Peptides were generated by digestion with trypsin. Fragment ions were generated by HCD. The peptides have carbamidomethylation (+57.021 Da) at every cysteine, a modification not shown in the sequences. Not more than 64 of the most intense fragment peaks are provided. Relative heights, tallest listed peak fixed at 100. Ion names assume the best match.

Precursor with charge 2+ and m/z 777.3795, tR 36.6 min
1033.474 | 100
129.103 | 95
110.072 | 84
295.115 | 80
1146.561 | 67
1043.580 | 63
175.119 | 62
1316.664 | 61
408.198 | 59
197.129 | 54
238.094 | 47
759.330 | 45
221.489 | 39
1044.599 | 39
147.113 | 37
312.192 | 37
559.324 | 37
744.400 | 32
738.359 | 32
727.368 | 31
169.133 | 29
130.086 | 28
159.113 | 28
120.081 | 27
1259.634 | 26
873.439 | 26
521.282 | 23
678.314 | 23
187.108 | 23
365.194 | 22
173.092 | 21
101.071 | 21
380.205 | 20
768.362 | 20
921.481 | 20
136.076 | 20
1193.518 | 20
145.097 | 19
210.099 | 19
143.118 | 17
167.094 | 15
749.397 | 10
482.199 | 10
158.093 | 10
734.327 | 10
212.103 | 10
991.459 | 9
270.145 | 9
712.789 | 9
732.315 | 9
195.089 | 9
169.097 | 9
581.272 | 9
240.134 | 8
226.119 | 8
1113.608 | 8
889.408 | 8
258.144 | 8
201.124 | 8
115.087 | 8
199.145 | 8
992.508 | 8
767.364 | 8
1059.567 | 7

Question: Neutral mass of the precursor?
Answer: The calculation (m/z − 1.00728) × 2 returns 1552.744 Da.

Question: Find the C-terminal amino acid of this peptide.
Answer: Arginine (R).

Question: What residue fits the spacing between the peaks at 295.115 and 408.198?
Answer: Spacing 113.083 -> leucine or isoleucine (L/I), residue mass 113.084.

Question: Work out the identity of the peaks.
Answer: y1 (175.119) | y5 (559.324) | y7 (744.400) | y8 (873.439) | y9 (1033.474) | y10 (1146.561) | y11 (1259.634) | y12 (1316.664) | y13^2 (727.368) | b2 (238.094) | b3 (295.115) | b4 (408.198) | b5 (521.282) | y1-NH3 (158.093) | a2 (210.099) | a4 (380.205) | precursor-H2O^2 (768.362) | internal-HG-CO (167.094) | internal-PV-CO (169.133) | internal-HG (195.089) | internal-PV (197.129) | internal-VT (201.124) | internal-QP (226.119) | Q immonium (101.071) | H immonium (110.072)

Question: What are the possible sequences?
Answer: [Carbamyl]-GHGLICEGQPVTSR
Conf.: 0.99

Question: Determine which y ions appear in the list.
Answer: y1, y5, y7, y8, y9, y10, y11, y12 and y13.

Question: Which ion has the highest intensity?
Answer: Ion: y9. m/z: 1033.474. Corresponds to the last 9 residues (CEGQPVTSR), charge 1+.

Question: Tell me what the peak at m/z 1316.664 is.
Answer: The peak at m/z 1316.664 comes from y12, that is, the last 12 residues (GLICEGQPVTSR), charge 1+.

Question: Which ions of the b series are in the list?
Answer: b2, b3, b4 and b5.